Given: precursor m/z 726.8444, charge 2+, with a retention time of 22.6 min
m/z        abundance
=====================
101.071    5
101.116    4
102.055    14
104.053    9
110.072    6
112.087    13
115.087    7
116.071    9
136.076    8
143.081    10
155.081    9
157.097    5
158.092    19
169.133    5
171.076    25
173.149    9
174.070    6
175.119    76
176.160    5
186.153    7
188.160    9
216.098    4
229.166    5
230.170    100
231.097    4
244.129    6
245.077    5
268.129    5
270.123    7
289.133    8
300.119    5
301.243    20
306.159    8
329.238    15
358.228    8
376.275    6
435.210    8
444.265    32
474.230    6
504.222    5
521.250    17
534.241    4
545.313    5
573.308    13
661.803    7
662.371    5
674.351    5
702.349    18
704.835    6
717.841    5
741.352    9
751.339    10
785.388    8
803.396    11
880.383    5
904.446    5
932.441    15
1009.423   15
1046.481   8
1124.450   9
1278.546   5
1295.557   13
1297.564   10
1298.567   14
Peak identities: y1 +R at 175.119; y2 +M at 306.159; y4 +NT at 521.250; y6 +TE at 751.339; y7 +E at 880.383; y8 +E at 1009.423; y9 +D at 1124.450; b1 +[TMT6plex]-V at 329.238; b2 +D at 444.265; b3 +E at 573.308; b4 +E at 702.349; b5 +T at 803.396; b6 +E at 932.441; b7 +N at 1046.481; y1-NH3 at 158.092; y2-NH3 at 289.133; y4-NH3 at 504.222; b5-H2O at 785.388; a1 at 301.243; a3 at 545.313; a4 at 674.351; a6 at 904.446; precursor-H2O(2+) at 717.841; NT internal at 216.098; ET internal at 231.097; DE internal at 245.077; imm E at 102.055; imm M at 104.053; imm R-NH3 at 112.087; intact tag at 230.170
Match: [TMT6plex]-VDEETENTMR (confidence 99%)
Elemental formula: C55[13C]4H98N15[15N]O24S
Theoretical neutral mass: 1451.6765 Da
Bond coverage: 9 of 9
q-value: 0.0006
Source protein: Collagen alpha-1(XII) chain (COL12A1, Q99715)
Protein positions: 1004-1013
Taxon: Homo sapiens
Neutral mass: 1451.674 Da

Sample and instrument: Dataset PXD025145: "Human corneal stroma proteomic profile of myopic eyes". This sample is of Homo sapiens origin. Lenticule stroma pooled, SDT lysis, FASP trypsin digestion, TMT labelling (6 channels), high-pH reversed-phase fractionation; nano-LC C18, Q Exactive positive mode, data-dependent top-10 HCD. Conditions of this sample: run type: fraction series; material: corneal stroma tissue (surgical lenticule); clinical group: myopia; tmt channels: low myopia (3 pools) and high myopia (3 pools); fraction: fraction 2. Proteins were subjected to digestion with trypsin. MS/MS on Q Exactive, fragmentation by HCD.